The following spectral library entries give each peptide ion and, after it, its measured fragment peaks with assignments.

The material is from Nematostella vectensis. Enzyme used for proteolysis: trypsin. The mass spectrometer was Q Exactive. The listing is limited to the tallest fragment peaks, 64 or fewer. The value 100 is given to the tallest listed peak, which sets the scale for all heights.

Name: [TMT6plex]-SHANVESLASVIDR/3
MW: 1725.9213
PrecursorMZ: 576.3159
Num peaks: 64
102.055 4 Imm-E
110.071 10 Imm-H
112.087 3 Imm-R-NH3
120.081 7
136.075 3
158.092 4 y1-NH3
173.128 6 SL-CO internal
175.118 36 y1
176.159 2
186.087 3 AN internal
186.123 5
201.122 5 SL internal
229.117 2 VE internal
230.169 8 tag ion
240.133 3 ASV-H2O internal
248.638 2
249.154 5
258.144 3 ASV internal
273.118 4 y2-NH3
284.673 2
290.144 2 y2
304.160 2
311.167 2 b4-H2O++
317.201 4 b1
322.156 4
376.274 6
386.201 3 y3-NH3
403.228 6 y3
414.289 2
426.264 17 a2
447.311 2
454.260 37 b2
457.331 2
460.226 3
488.317 2
496.270 3
502.297 3 y4
525.297 29 b3
542.321 2
589.328 15 y5
594.318 7
596.393 2
600.353 4
611.343 16 a4
639.339 100 b4
660.365 23 y6
693.385 13
710.411 17 a5
738.407 21 b5
747.418 3
773.448 5 y7
842.465 2 y8-H2O
849.438 2 b6-H2O
850.425 2 b6-NH3
860.480 15 y8
867.431 5
867.448 10 b6
936.469 14 b7-H2O
954.484 8 b7
971.507 3 y9-H2O
989.522 10 y9
994.500 2
1088.583 2 y10
1151.626 5
Assignment confidence: firm

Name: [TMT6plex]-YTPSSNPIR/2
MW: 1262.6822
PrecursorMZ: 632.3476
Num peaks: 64
110.071 8
112.087 6 Imm-R-NH3
115.086 3
116.070 6
136.075 2 Imm-Y
157.108 2 y1-H2O
175.118 85 y1
175.155 4
183.148 23 PI-CO internal
186.152 3
188.159 10
202.081 3 SN internal
211.143 11 PI internal
228.170 4
230.169 85 tag ion
248.180 3
271.175 5 y2-NH3
282.172 3
325.222 4
339.685 4
365.191 3
365.237 24 a1
368.155 3
368.228 37 y3-NH3
374.196 3
376.274 3
385.254 18 y3
386.165 6 PSSN internal
393.232 46 b1
450.253 9
450.290 3
466.284 11 a2
482.270 10 y4-NH3
494.279 43 b2
499.297 4 y4
586.327 3 y5
600.372 3
617.341 5
660.353 2 b4-H2O
673.359 4 y6
678.363 12 b4
717.396 3
737.400 4 a5
747.384 10 b5-H2O
753.384 6 y7-NH3
765.395 18 b5
770.411 51 y7
782.423 4
827.433 14
834.416 4
843.416 3
851.442 13 a6
861.427 11 b6-H2O
871.459 31 y8
879.437 66 b6
976.489 5 b7
1034.521 22
1061.579 5
1062.532 10
1088.540 9
1105.559 29
1106.557 100
1219.658 27
1245.673 18
Assignment confidence: firm

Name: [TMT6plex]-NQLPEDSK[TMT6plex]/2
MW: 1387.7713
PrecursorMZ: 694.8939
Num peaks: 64
100.103 2
110.071 6
112.087 3
133.043 4
136.075 3
138.054 2
140.047 16
158.135 5
164.046 2
168.065 4
175.118 15
175.156 3
176.159 13
188.159 8
229.166 6
230.169 78 tag ion
247.195 3
266.078 3
307.104 2
316.217 6 a1
342.128 2 PED internal
344.212 33 b1
361.239 7
366.225 2
376.275 11 y1
402.717 2 y5++
444.275 19 a2
463.306 76 y2
472.270 87 b2
517.272 3
540.332 3
557.359 28 a3
568.327 4 b3-NH3
578.333 12 y3
585.353 57 b3
646.303 4
657.375 2
663.320 2
685.886 8 parent-H2O++
686.377 28 parent-NH3++
707.375 6 y4
786.417 3 y5-H2O
804.427 100 y5
810.409 2
811.448 6 b5
909.447 4 b6-NH3
910.423 4
917.511 17 y6
926.474 30 b6
967.538 26
987.503 2
1013.504 2 b7
1023.508 6
1028.539 4 y7-NH3
1031.514 4
1045.571 5 y7
1159.612 8
1160.561 4
1213.628 7
1230.649 20
1231.648 47
1232.601 16
1233.661 7
1234.643 2
Assignment confidence: firm

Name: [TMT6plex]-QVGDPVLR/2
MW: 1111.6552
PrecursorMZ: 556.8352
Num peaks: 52
110.071 4
112.087 2 Imm-R-NH3
115.086 1
116.070 2
120.080 1
136.075 1
156.113 3
158.092 5 y1-NH3
169.133 4 PV-CO internal
175.118 31 y1
176.159 3
188.159 2
197.128 6 PV internal
228.170 1
230.169 17 tag ion
247.196 2
271.175 10 y2-NH3
288.201 2 y2
310.211 2 PVL internal
315.175 1
327.238 1
330.233 6 a1
358.227 16 b1
363.702 3
376.275 2
424.290 1
428.260 1
429.300 2 a2
457.295 6 b2
459.183 1
466.312 1 y4-H2O
467.296 7 y4-NH3
484.323 100 y4
514.318 4 b3
531.343 1
532.719 1
541.723 1
548.322 2 parent-NH3++
612.319 2 b4-NH3
629.343 69 b4
656.372 2 y6
726.395 4 b5
755.438 3 y7
797.470 3 a6
825.463 7 b6
883.494 1
937.508 1
938.542 2 b7
954.533 6
955.531 15
957.546 2
1052.427 3
Assignment confidence: firm